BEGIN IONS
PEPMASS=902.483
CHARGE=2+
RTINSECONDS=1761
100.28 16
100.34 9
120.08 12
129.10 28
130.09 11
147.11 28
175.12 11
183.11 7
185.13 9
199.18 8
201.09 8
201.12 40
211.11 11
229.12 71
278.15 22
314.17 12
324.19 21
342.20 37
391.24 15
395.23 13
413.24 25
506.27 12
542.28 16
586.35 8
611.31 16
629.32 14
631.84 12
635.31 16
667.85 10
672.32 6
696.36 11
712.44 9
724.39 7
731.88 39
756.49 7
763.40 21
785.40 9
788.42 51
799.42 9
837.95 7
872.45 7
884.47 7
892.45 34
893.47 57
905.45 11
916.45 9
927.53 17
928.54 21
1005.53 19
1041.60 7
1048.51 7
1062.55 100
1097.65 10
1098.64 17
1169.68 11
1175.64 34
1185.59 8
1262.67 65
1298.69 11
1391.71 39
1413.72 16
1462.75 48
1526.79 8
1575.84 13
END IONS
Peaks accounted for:
147.11 → y1
278.15 → y2
391.24 → y3
506.27 → y4
635.31 → y5
763.40 → y6
892.45 → y7
1005.53 → y8
1062.55 → y9
1175.64 → y10
1262.67 → y11
631.84 → y11^2
1391.71 → y12
696.36 → y12^2
1462.75 → y13
731.88 → y13^2
1575.84 → y14
788.42 → y14^2
837.95 → y15^2
229.12 → b2
342.20 → b3
413.24 → b4
542.28 → b5
629.32 → b6
799.42 → b8
1298.69 → b12
1413.72 → b13
129.10 → y1-18
130.09 → y1-17
211.11 → b2-18
324.19 → b3-18
395.23 → b4-18
611.31 → b6-18
724.39 → b7-18
201.12 → a2
893.47 → precursor-18^2
185.13 → int(IA)
201.09 → int(AE)
314.17 → int(IAE)
Match: EVIAESLGIEKEDLMK
P(correct): 0.99
Modifications: none
Elemental formula: C78H134N18O28S
Backbone bonds with an ion: 15 of 15
Species: Methanococcus maripaludis
Neutral mass: 1802.951 Da

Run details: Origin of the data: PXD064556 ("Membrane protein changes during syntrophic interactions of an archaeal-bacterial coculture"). Species listed for the study: Nitratidesulfovibrio vulgaris str. Hildenborough and Methanococcus maripaludis S2. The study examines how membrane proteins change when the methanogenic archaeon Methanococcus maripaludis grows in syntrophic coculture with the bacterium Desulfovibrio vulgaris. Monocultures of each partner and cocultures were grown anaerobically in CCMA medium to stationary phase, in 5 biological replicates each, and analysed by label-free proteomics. Protein cleavage by trypsin. MS/MS on Orbitrap Exploris 480, fragmentation by HCD.